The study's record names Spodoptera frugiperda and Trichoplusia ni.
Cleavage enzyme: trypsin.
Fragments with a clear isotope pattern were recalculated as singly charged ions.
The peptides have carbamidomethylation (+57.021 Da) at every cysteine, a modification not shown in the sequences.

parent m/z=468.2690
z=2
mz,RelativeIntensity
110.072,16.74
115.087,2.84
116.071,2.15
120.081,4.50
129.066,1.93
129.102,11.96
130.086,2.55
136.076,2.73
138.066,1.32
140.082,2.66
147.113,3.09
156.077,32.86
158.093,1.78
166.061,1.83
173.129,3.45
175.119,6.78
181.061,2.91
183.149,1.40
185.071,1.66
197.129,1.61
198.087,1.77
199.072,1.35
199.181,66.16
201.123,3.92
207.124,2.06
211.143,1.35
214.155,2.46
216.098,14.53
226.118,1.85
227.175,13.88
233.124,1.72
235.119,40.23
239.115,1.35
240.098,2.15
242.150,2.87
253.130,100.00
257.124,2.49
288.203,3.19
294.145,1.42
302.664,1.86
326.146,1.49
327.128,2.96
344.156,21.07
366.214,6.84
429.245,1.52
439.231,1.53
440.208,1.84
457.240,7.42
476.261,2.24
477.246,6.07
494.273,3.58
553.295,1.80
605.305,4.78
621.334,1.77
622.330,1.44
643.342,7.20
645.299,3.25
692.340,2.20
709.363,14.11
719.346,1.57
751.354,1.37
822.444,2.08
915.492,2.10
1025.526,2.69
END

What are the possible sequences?
LLSQQLPH, firm, 99%

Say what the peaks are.
* 156.08 = y1 +H
* 253.13 = y2 +P
* 366.21 = y3 +L
* 494.27 = y4 +Q
* 622.33 = y5 +Q
* 709.36 = y6 +S
* 822.44 = y7 +L
* 227.18 = b2 +LL
* 138.07 = y1-H2O
* 235.12 = y2-H2O
* 476.26 = y4-H2O
* 477.25 = y4-NH3
* 605.31 = y5-NH3
* 692.34 = y6-NH3
* 553.30 = b5-NH3
* 199.18 = a2
* 173.13 = LS-CO internal
* 183.15 = LP-CO internal
* 198.09 = SQ-H2O internal
* 201.12 = LS internal
* 211.14 = LP internal
* 214.16 = QL-CO internal
* 216.10 = SQ internal
* 242.15 = QL internal
* 257.12 = QQ internal
* 326.15 = SQQ-H2O internal
* 344.16 = SQQ internal
* 457.24 = LSQQ internal
* 110.07 = immonium H